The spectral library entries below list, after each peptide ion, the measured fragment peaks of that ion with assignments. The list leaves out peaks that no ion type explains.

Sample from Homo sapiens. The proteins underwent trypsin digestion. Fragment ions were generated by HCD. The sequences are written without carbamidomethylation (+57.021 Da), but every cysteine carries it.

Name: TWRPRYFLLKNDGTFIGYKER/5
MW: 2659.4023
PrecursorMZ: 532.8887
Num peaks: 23
120.081 64 imm F
136.076 65 imm Y
175.120 16 y1
304.162 16 y2
326.675 13 y5++
432.258 27 y3
456.751 21 y7++
504.270 18 b7++
529.481 47 p-NH3^5
529.684 61 p-NH3^5 isotope
529.882 31 p-NH3^5 2nd isotope
530.087 23 p-NH3^5 3rd isotope
530.959 17 b12+++
535.785 30 y9++
560.808 35 b8++
584.293 15 y10-H2O++
593.302 26 y10++
595.328 30 y4
617.348 70 b9++
650.315 22 y11++
652.341 100 y5
681.394 65 b10++
765.420 30 y6
Conf.: 0.99

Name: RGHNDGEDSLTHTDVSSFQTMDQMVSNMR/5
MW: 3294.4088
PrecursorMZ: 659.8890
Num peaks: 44
101.071 20 imm Q
104.053 28 imm M
110.071 7 imm H
120.081 100 imm F
175.119 12 y1
205.100 8 internal TM-CO
233.096 6 internal TM
244.092 11 internal DQ
247.074 6 internal MD
276.134 8 internal FQ
290.632 9 b5++
306.159 6 y2
319.143 4 b6++
348.121 8 internal TMD
351.187 5 b3
375.130 5 internal MDQ
383.663 6 b7++
420.200 9 y3
424.201 5 y7-H2O++
476.181 5 b9-NH3++
507.233 53 y4
512.553 12 b14+++
545.574 10 b15+++
580.258 7 b5
606.302 60 y5
728.988 6 b20+++
737.341 34 y6
768.325 25 b14++
817.859 25 b15++
848.373 12 y7-NH3
852.370 20 b16-H2O++
861.374 13 b16++
865.399 17 y7
881.350 6 b8
895.887 43 b17-H2O++
904.891 20 b17++
963.401 5 y8-NH3
969.420 13 b18-H2O++
978.424 7 b18++
980.424 28 y8
1042.458 8 b19++
1083.976 5 b20-H2O++
1111.469 6 y9
1212.514 4 y10
Conf.: 0.99

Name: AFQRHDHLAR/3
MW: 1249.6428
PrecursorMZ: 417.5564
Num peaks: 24
101.072 3 imm Q
110.072 100 imm H
112.087 2 imm R-NH3
120.081 16 imm F
175.119 10 y1
191.118 17 a2
219.113 2 b2
246.157 5 y2
248.654 8 y4++
306.167 4 y5++
359.240 11 y3
378.183 8 b6++
393.876 13 y9+++
411.552 12 p-H2O+++
446.713 4 b7++
452.749 4 y7++
496.301 16 y4
507.770 5 y8-H2O++
508.266 6 y8-NH3++
516.777 27 y8++
537.252 7 internal QRHD
590.310 15 y9++
611.328 4 y5
755.360 7 b6
Conf.: 0.99

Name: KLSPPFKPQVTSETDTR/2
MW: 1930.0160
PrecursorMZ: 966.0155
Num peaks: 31
157.097 3 internal SP-CO
175.119 3 y1
185.091 2 internal SP
195.112 2 internal PP
242.185 2 b2
245.128 4 internal PF
264.133 2 internal SPP-H2O
276.167 100 y2
282.144 2 internal SPP
329.214 2 b3
342.180 12 internal PPF
373.224 12 internal PFK
429.213 3 internal SPPF
470.276 90 internal PPFK
492.242 8 y4
670.392 6 b6
793.403 3 y14-NH3++
798.483 22 b7
801.908 100 y14++
809.360 2 y7
845.425 36 y15++
901.973 10 y16++
902.470 18 y16++ isotope
908.436 6 y8
957.009 30 p-H2O++
1133.540 74 y10
1261.636 64 y11
1505.776 13 y13
1602.807 10 y14
1655.865 26 b15
1689.839 3 y15
Conf.: 0.99

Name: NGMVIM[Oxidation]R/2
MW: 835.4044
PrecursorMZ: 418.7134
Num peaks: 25
144.078 21 a2
161.076 3 internal GM-CO
172.073 41 b2
175.121 22 y1
189.071 3 internal GM
203.123 4 internal MV-CO
231.118 2 internal MV
258.158 10 y2-CH4SO
267.658 9 y4++
275.120 3 a3
285.104 4 b3-H2O
286.087 16 b3-NH3
303.114 44 b3
305.130 2 y2-NH3
322.156 21 y2
371.243 49 y3-CH4SO
402.186 4 b4
409.710 2 p-H2O++
435.241 82 y3
470.312 100 y4-CH4SO
534.312 98 y4
601.351 28 y5-CH4SO
658.375 22 y6-CH4SO
665.350 22 y5
722.377 16 y6
Conf.: 0.99